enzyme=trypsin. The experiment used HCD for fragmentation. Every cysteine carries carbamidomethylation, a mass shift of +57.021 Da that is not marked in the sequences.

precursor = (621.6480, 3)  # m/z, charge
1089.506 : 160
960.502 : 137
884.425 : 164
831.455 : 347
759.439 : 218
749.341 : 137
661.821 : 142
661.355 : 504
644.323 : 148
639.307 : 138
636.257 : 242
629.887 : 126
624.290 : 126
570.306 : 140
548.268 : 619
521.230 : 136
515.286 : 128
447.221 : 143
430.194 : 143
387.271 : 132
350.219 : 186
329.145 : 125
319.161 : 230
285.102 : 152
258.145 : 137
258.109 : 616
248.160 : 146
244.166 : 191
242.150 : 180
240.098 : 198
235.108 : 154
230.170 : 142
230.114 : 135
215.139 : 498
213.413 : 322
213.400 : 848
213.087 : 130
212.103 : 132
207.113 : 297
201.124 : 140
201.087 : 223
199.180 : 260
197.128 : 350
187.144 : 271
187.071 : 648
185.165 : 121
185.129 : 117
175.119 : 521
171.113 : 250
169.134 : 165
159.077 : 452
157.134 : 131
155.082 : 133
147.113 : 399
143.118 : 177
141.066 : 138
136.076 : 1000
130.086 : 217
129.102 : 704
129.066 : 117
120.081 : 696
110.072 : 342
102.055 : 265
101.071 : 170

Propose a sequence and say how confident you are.
1. VIHM[+15.9949]FSTAEGLLTQGDK (99%)

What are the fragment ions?
y(1)-H2O 129.102; imm(F) 120.081; y(5) 548.268; internal AEG 258.109; y(6) 661.355; y(1) 147.113; y(8) 831.455; imm(H) 110.072; imm(E) 102.055; y(3) 319.161; y(1)-NH3 130.086; internal AEG-H2O 240.098; b(3) 350.219; imm(Q) 101.071; b(10) 1089.506; b(5) 644.323; y(4) 447.221; y(4)-NH3 430.194; y(9) 960.502; a(2) 185.165

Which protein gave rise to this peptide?
3-keto-steroid reductase/17-beta-hydroxysteroid dehydrogenase 7 (HSD17B7, P56937, Homo sapiens), residues 113 to 129.

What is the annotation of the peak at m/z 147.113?
Assignment for m/z 147.113: y(1), i.e. the last residue (K), charge 1+.